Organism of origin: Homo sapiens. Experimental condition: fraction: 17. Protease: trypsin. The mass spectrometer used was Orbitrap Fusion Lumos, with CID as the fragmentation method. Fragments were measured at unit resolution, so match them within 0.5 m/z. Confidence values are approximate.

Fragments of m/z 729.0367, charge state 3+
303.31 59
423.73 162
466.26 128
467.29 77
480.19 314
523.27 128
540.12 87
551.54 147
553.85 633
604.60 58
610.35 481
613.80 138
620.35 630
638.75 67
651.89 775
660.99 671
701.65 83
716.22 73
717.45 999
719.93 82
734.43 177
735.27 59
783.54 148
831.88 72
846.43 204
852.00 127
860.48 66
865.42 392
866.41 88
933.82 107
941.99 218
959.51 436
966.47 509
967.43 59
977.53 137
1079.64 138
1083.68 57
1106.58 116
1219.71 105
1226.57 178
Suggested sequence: [+229.1629]-VSPDM[+15.9949]AIFITMNPGYAGR, 0.99
Modified residues: a TMT 6/10/11-plex tag on the N-terminus and oxidation on M5; Calculated mass: 2184.0910 Da; Precursor error: -1.3 ppm; Bond coverage: 11 of 17; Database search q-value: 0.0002; From protein: Cytoplasmic dynein 1 heavy chain 1 (DYNC1H1, Q14204); Residues: 2008-2025; Taxon: Homo sapiens; Precursor neutral mass: 2184.088 Da; Residues whose order the peaks leave open: V1-A6, G17-R18
Ions assigned: 303.31 y_3, 423.73 b_6²⁺, 466.26 y_4, 523.27 y_5, 540.12 y_10²⁺, 553.85 b_8²⁺, 610.35 b_9²⁺ or b_4-H2O, 613.80 y_11²⁺, 620.35 y_6, 651.89 b_10-H2O²⁺, 660.99 b_10²⁺, 716.22 y_7-H2O, 717.45 b_11-H2O²⁺, 734.43 y_7, 735.27 y_7 iso1, 783.54 b_12²⁺, 831.88 b_13²⁺, 846.43 b_6, 860.48 b_14²⁺, 865.42 y_8, 866.41 y_8 iso1, 941.99 b_15²⁺, 959.51 b_7, 966.47 y_9, 967.43 y_9 iso1, 977.53 b_16²⁺, 1079.64 y_10, 1106.58 b_8, 1219.71 b_9, 1226.57 y_11